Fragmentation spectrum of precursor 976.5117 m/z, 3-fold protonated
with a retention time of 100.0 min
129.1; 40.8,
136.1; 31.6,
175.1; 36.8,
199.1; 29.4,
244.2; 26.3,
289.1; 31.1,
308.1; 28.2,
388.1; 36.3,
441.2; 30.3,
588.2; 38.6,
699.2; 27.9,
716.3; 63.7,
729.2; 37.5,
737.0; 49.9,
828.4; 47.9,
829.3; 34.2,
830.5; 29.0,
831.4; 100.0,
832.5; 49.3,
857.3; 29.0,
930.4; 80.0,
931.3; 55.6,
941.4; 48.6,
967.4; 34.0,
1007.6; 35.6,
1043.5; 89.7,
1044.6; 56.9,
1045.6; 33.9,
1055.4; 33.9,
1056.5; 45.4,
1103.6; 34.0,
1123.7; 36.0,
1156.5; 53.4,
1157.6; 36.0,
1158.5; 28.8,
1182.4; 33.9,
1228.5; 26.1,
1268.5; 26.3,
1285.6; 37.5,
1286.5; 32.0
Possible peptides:
1) THLYTLVLNPDNNFEILVDQTVVNR, 99%
Modifications: none
Molecular formula: C131H207N35O41
Theoretical neutral mass: 2926.5189 Da
Precursor error: -1.9 ppm
Share of listed intensity explained: 60%
Cleavages seen: 13 of 24
Source protein: Calnexin (canx.S, Q7ZXJ1)
Protein positions: 247-271
Annotation: imm. Y = 136.1; y_1 = 175.1; y_4++ = 244.2; y_2 = 289.1; y_3 = 388.1; y_5 = 588.2; y_6-NH3 = 699.2; y_6 = 716.3; b_6 = 729.2; b_7 = 828.4; y_7 or y_14++ = 831.4; y_8 = 930.4; y_8 isotope = 931.3; b_8 = 941.4; y_9 = 1043.5; y_9 isotope = 1044.6; b_9 = 1055.4; y_10 or y_20++ = 1156.5; y_11-NH3 = 1268.5; y_11 = 1285.6; y_11 isotope = 1286.5

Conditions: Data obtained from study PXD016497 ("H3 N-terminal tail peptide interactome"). Organism(s): Xenopus laevis. Sample details: material: egg extract; extract: biotinylated H3.3 N-terminal tail peptide pull-down, streptavidin beads. The proteins had been digested by trypsin. Recorded with HCD fragmentation (instrument: Orbitrap Fusion). Fragment masses are of low resolution, good to about 0.5 m/z.